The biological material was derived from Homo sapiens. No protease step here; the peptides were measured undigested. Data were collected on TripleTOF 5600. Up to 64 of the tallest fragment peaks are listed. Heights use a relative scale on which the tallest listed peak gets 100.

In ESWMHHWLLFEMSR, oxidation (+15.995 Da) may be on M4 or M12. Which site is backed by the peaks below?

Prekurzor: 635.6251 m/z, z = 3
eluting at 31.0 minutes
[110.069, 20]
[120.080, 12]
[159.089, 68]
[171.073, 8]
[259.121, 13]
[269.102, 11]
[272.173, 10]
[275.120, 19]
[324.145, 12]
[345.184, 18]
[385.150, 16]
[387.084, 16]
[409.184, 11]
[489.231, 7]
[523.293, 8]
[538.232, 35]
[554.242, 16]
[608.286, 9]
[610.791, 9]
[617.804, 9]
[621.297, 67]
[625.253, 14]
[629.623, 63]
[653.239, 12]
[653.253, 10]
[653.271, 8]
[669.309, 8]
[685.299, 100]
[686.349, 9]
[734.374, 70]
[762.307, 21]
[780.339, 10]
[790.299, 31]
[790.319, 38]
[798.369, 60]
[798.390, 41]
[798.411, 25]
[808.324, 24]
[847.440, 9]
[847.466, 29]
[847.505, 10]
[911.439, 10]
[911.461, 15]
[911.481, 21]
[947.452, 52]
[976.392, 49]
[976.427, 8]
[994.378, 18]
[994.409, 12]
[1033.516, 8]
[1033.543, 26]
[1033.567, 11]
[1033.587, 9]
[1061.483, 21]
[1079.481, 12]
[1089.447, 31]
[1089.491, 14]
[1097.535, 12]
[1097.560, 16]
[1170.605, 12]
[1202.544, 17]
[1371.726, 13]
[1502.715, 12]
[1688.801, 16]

The modification resides on M12; written in full, ESWMHHWLLFEM(+15.99)SR. Placement on M12 fits y4 at 538.232, y5 at 685.299 and y6 at 798.390; placement on M4 does not.

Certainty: 99%
Peak labels:
409.184,y3
538.232,y4
685.299,y5
798.390,y6
911.461,y7
1097.535,y8
617.804,y9++
686.349,y10++
1502.715,y11
1688.801,y12
808.324,b6
994.409,b7
554.242,b8++
610.791,b9++
345.184,y3-CH4SO
621.297,y5-CH4SO
847.466,y7-CH4SO
1033.543,y8-CH4SO
1170.605,y9-CH4SO
385.150,b3-H2O
653.253,b5-H2O
790.299,b6-H2O
976.392,b7-H2O
1089.491,b8-H2O
1202.544,b9-H2O
780.339,a6
629.623,p-H2O+++
324.145,internal HW
110.069,immonium H
120.080,immonium F
159.089,immonium W